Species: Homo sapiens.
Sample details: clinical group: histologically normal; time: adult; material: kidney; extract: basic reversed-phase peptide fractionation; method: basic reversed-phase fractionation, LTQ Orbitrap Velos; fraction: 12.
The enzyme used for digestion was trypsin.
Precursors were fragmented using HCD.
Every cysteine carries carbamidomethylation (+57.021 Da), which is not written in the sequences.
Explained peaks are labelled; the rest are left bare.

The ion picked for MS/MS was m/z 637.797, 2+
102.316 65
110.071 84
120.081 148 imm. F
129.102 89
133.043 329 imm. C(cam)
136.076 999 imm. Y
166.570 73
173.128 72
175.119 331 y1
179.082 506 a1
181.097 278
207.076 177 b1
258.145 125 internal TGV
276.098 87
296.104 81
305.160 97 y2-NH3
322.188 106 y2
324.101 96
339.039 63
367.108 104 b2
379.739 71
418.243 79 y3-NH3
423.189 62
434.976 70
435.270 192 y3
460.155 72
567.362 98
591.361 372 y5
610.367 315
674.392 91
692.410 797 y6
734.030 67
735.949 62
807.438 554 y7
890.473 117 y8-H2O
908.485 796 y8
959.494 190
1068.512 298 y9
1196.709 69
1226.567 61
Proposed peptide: (carb)-YCTDTGVLFR
Match confidence: 99%
Matched intensity: 73%